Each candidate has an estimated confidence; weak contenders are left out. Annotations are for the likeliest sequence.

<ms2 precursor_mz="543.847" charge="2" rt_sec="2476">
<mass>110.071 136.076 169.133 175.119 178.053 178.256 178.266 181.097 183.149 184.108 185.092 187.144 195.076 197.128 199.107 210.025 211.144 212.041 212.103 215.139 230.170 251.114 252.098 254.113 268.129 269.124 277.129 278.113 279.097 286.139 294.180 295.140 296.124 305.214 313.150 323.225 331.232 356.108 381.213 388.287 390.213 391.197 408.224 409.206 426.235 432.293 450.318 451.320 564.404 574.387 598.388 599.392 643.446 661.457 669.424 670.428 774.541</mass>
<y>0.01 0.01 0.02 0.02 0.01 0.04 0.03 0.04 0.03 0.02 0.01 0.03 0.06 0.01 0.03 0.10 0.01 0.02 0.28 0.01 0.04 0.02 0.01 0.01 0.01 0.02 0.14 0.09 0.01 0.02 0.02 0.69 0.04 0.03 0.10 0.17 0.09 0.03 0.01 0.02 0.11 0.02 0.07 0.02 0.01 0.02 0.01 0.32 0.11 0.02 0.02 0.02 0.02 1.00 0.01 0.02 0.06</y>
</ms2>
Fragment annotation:
451.32 → y(1)
564.40 → y(2)
661.46 → y(3)
774.54 → y(4)
212.10 → b(2)
313.15 → b(3)
426.24 → b(4)
643.45 → y(3)-H2O
195.08 → b(2)-NH3
295.14 → b(3)-H2O
296.12 → b(3)-NH3
408.22 → b(4)-H2O
409.21 → b(4)-NH3
184.11 → a(2)
181.10 → internal PT-H2O
183.15 → internal IP-CO
187.14 → internal TI-CO
197.13 → internal TI-H2O
199.11 → internal PT
211.14 → internal IP
215.14 → internal TI
305.21 → cleaved tag
Match: NPTIPLK[TMTpro]
How sure: confident, 98%
Modifications: a TMTpro tag on K7; Elemental formula: C44[13C]7H88N10[15N]2O13; Theoretical neutral mass: 1085.6769 Da; Explained intensity: 71%; Bonds covered: 5 of 6; Protein: Myomesin 2 (Myom2, Q14BI5); Protein positions: 1013-1019; Measured neutral mass: 1085.679 Da

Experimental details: Derived from Mus musculus. Recorded for this sample: material: heart. Proteins were digested with trypsin. The instrument in this experiment was Orbitrap Fusion Lumos; ions were fragmented by HCD.